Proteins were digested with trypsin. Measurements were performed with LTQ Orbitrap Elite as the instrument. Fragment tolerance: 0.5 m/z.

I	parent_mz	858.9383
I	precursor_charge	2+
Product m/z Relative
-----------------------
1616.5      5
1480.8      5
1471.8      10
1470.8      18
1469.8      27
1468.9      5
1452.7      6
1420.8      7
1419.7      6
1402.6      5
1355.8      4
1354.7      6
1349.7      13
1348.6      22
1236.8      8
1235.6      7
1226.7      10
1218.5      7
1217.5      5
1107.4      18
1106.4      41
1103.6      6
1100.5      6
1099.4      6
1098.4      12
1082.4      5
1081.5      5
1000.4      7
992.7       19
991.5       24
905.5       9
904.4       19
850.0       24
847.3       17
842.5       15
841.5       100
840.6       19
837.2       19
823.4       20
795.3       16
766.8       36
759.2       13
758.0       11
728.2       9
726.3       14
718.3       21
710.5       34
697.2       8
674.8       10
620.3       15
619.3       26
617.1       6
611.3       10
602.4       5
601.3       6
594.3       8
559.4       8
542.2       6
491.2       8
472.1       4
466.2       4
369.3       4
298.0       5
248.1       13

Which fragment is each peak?
248.1 (y2 +PK(+4.03)), 491.2 (y4 +QD), 619.3 (y5 +Q), 718.3 (y6 +V), 847.3 (y7 +E), 904.4 (y8 +G), 991.5 (y9 +S), 1106.4 (y10 +D), 1348.6 (y12 +NQ), 674.8 (y12^2), 1419.7 (y13 +A), 710.5 (y13^2), 766.8 (y14^2 +L), 823.4 (y15^2 +L), 298.0 (b3 +ALL), 369.3 (b4 +A), 611.3 (b6 +NQ), 726.3 (b7 +D), 1098.4 (b11), 1354.7 (b13 +QQ), 1469.8 (b14 +D), 601.3 (y5-H2O), 1217.5 (y11-NH3), 1402.6 (y13-NH3), 758.0 (y14-H2O^2), 466.2 (b5-NH3), 594.3 (b6-NH3), 795.3 (b8-H2O), 1081.5 (b11-NH3), 1452.7 (b14-NH3), 850.0 (prec-H2O^2), 905.5 (y8 isotope), 992.7 (y9 isotope), 1099.4 (b11 isotope), 1107.4 (y10 isotope), 1349.7 (y12 isotope), 1355.8 (b13 isotope), 1470.8 (b14 isotope)

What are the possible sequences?
ALLANQDSGEVQQDPK(+4.03)
How sure: very strong, 99%

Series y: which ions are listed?
y2, y4, y5, y6, y7, y8, y9, y10, y12, y13, y14 and y15.

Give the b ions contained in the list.
b3, b4, b6, b7, b11, b13 and b14.

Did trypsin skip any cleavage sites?
No.